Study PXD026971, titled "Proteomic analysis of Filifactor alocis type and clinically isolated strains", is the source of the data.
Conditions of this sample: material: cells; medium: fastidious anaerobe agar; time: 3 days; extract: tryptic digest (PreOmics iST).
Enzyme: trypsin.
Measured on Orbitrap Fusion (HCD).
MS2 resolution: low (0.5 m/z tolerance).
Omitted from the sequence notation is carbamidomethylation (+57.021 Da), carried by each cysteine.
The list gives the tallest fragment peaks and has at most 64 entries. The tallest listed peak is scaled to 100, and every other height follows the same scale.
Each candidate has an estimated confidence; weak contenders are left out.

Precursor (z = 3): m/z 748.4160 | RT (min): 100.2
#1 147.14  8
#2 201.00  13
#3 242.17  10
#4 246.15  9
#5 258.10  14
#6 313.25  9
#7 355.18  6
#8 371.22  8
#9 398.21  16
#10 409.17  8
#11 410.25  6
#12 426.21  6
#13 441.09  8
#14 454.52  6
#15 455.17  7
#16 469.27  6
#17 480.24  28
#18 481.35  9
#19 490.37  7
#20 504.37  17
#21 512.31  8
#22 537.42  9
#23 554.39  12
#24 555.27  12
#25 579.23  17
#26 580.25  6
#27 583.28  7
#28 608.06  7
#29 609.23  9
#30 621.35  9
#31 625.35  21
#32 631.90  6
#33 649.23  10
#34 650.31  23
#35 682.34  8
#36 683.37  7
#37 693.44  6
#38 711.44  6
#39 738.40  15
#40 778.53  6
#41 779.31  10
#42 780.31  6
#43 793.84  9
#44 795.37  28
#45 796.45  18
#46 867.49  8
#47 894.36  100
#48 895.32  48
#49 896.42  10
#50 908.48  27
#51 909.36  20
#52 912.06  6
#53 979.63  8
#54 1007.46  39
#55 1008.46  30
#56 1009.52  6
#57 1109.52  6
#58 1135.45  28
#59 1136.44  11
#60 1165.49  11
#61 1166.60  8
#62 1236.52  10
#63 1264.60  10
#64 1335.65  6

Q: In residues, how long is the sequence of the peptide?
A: Its length is 23 residues.

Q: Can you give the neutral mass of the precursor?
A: Subtract 1.00728 from the m/z and multiply the result by 3: 2242.226 Da.

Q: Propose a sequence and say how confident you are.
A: IGIAAQALGIAEGALDEAVAYVK
Estimated probability: 0.99

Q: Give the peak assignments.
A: 147.14: y1 +K, 246.15: y2 +V, 409.17: y3 +Y, 480.24: y4 +A, 579.23: y5 +V, 650.31: y6 +A, 779.31: y7 +E, 894.36: y8 +D, 1007.46: y9 +L, 504.37: y9^2, 1135.45: y11 +GA, 1264.60: y12 +E, 1335.65: y13 +A, 355.18: b4, 426.21: b5 +A, 554.39: b6 +Q, 625.35: b7 +A, 313.25: b7^2, 738.40: b8 +L, 795.37: b9 +G, 908.48: b10 +I, 979.63: b11 +A, 490.37: b11^2, 1165.49: b13 +EG, 583.28: b13^2, 1236.52: b14 +A, 398.21: a5 or b9^2, 481.35: y4 iso1, 580.25: y5 iso1, 780.31: y7 iso1, 796.45: b9 iso1, 895.32: y8 iso1, 1008.46: y9 iso1, 1136.44: y11 iso1, 1166.60: b13 iso1

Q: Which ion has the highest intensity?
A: The annotation at m/z 894.36 is y8, which stands for the last 8 residues (DEAVAYVK), charge 1+.

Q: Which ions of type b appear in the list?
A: b4, b5, b6, b7, b8, b9, b10, b11, b13 and b14.

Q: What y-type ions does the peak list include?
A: y1, y2, y3, y4, y5, y6, y7, y8, y9, y11, y12 and y13.